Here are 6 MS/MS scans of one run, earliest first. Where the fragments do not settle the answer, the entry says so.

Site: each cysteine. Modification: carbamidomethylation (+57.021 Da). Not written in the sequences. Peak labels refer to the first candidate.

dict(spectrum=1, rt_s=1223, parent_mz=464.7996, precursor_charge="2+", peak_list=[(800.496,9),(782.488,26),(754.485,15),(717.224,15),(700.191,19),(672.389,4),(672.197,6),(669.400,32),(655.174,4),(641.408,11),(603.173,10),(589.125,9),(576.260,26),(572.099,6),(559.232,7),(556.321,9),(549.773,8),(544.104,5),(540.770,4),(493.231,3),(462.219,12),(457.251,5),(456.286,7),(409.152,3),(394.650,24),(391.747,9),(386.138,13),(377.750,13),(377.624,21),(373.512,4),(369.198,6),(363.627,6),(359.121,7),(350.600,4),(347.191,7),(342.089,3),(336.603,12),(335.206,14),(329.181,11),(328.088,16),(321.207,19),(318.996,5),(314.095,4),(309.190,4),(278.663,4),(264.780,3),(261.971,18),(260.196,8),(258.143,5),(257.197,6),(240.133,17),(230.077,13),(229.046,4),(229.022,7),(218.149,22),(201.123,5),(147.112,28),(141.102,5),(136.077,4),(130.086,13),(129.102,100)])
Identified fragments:
y(1) +K: 147.112
y(2) +L: 260.196
y(7): 800.496
b(4): 457.251
b(5) +V: 556.321
b(5)^2: 278.663
b(6) +I: 669.400
b(6)^2: 335.206
b(7) +L: 782.488
b(7)^2: 391.747
y(1)-H2O: 129.102
y(1)-NH3: 130.086
a(6): 641.408
parent-NH3^2: 456.286
Match: KGRDVILK
Probability correct: 85%

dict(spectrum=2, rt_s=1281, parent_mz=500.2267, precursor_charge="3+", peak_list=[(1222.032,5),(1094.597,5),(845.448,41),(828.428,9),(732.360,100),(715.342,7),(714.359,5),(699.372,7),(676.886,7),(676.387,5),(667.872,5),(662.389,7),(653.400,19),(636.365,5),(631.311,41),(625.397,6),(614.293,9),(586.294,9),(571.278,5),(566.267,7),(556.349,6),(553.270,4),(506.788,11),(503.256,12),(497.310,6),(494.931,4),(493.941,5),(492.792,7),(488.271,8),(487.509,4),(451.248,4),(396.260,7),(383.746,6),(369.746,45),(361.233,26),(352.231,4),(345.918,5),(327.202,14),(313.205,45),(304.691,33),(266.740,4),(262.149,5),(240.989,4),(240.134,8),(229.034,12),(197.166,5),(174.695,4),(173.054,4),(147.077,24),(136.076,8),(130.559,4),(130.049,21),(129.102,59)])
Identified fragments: no assignments
Match: not identified
A peptide near this m/z would explain some peaks: KEKGPILTQREAQ (3+, m/z 499.95): y(1) 147.077, y(4) 503.256, y(5) 631.311, b(6) 653.400, y(6) 732.360, y(7) 845.448

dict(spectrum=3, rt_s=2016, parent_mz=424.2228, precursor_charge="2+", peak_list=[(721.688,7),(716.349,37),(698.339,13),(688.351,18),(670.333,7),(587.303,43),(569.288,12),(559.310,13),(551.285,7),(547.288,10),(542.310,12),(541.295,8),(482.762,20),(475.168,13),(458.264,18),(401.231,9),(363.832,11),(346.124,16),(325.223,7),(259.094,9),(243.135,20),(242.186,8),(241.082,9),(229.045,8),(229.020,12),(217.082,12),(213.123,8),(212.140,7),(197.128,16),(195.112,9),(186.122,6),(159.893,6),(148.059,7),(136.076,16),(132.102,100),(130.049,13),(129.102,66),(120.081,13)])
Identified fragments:
y(1) +L: 132.102
b(2) +KL: 242.186
b(4) +SE: 458.264
b(5) +E: 587.303
b(6) +E: 716.349
y(2)-H2O: 243.135
b(5)-H2O: 569.288
b(6)-H2O: 698.339
a(5): 559.310
a(6): 688.351
internal SEE: 346.124
internal SEEE: 475.168
Match: KLSEEEL
Probability correct: 60%
Competing matches: KISEEEL, 15%
The I/L forms fit the peaks equally well.

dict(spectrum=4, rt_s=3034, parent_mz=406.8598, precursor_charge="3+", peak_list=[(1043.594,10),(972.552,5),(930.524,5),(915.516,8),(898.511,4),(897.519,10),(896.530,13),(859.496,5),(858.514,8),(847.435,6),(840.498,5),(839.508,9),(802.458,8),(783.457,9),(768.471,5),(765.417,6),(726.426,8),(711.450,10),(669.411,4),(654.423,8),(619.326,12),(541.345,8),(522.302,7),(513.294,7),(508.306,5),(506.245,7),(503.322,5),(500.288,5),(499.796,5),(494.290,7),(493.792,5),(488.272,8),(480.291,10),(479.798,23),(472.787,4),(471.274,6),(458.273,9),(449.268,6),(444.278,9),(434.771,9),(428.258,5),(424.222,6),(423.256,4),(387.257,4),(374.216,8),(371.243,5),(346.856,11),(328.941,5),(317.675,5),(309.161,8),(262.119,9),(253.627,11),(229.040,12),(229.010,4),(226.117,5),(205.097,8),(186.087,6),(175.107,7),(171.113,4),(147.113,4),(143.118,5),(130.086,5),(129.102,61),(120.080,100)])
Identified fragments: no assignments
Match: none found

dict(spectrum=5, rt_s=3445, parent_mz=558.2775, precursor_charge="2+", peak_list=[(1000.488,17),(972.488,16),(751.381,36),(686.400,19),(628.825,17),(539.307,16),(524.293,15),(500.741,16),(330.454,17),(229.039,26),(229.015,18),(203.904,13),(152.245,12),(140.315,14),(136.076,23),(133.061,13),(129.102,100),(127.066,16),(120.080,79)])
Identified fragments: no assignments
Match: unassigned

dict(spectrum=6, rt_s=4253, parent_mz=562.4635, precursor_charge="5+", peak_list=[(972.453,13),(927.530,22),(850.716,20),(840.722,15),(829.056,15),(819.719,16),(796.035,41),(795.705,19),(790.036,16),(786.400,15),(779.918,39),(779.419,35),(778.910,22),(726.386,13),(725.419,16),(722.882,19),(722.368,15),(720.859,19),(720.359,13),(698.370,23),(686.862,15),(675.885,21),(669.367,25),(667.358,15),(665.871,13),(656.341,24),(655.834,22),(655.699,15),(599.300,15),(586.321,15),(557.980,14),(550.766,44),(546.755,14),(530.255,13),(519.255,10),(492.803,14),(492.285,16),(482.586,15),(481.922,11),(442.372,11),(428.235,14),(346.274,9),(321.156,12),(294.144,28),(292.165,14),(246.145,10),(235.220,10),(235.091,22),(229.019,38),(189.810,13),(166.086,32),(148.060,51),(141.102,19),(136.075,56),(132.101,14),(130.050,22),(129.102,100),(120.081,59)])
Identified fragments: no assignments
Match: unassigned

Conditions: The sample derives from Homo sapiens. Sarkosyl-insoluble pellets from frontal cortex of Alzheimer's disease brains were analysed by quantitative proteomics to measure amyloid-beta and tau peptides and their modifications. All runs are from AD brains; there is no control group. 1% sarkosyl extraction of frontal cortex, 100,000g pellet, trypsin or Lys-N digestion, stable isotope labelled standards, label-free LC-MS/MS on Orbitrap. Proteolysis: Lys-N. The instrument in this experiment was Orbitrap Eclipse; ions were fragmented by HCD.